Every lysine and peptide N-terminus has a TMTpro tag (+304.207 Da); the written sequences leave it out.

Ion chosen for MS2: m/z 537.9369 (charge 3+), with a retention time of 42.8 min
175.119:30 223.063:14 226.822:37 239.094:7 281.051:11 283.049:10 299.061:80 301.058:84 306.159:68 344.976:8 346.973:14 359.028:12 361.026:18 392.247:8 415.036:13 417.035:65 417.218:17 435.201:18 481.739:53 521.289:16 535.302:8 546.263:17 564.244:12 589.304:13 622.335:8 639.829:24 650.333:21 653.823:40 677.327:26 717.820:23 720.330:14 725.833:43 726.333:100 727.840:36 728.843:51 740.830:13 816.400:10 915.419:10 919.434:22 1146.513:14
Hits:
  SEEERLEEMR [99%]
PTMs: only the fixed ones; Elemental formula: C59[13C]7H111N17[15N]2O25S; Precursor mass error: -0.4 ppm; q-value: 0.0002; From protein: Large Ala/Glu-rich protein (Bd1169, Q6MNR9); Species: Bdellovibrio bacteriovorus; Stretches of unproven order: none
Annotated peaks: 175.119 [y1] | 306.159 [y2] | 392.247 [b1] | 417.218 [y6²⁺] | 435.201 [y3] | 481.739 [y7²⁺] | 521.289 [b2] | 546.263 [y8²⁺] | 564.244 [y4] | 589.304 [b7²⁺] | 622.335 [a3] | 650.333 [b3] | 653.823 [b8²⁺] | 677.327 [y5] | 816.400 [y6-NH3]

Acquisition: Derived from Bdellovibrio bacteriovorus HD100. Sample details: strain: HD100 and K-12 MG1655; material: cell pellet; genotype: wild type; medium: Ca/HEPES buffer. Digest: trypsin. For these measurements the instrument was Orbitrap Fusion Lumos.